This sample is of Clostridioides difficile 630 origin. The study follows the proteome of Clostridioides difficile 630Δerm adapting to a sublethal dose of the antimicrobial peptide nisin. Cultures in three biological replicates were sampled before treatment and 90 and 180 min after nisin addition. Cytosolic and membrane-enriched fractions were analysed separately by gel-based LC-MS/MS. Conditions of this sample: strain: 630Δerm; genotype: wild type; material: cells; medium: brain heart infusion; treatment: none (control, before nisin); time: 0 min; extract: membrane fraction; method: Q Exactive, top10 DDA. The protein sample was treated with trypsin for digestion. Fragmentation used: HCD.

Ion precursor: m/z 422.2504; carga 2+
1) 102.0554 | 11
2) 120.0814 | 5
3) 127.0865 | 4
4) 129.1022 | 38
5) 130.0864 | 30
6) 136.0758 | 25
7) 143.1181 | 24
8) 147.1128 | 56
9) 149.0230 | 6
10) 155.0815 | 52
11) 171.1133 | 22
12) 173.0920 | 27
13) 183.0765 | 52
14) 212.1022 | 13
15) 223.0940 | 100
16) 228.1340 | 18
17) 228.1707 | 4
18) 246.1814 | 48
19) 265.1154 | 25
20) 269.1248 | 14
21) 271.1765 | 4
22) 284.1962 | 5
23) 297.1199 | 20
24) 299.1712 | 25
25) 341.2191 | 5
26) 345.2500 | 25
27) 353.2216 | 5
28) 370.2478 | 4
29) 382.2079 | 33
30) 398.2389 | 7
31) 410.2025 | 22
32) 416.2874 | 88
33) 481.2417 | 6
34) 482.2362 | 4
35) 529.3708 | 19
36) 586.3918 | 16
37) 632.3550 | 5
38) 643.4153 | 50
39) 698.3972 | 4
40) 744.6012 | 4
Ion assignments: 102.0554 a1, 129.1022 y1-H2O, 130.0864 y1-NH3, 143.1181 internal GI-CO, 147.1128 y1, 171.1133 internal GI, 173.0920 a2, 183.0765 b2-H2O, 228.1340 internal GGI, 228.1707 y2-H2O, 246.1814 y2, 284.1962 internal IAV, 297.1199 b4-H2O, 299.1712 internal AGGI, 341.2191 internal GIAV, 345.2500 y3, 410.2025 b5-H2O, 416.2874 y4, 481.2417 b6-H2O, 529.3708 y5, 586.3918 y6, 643.4153 y7
Peptide call: EAGGIAVVK
Confidence: 99%
Modifications: none; Molecular formula: C37H66N10O12; Explained intensity: 66%; Bond coverage: 7 of 8; From protein: PTS system, glucose-like IIBC component (CD630_30300, Q184L8); Location: 483-491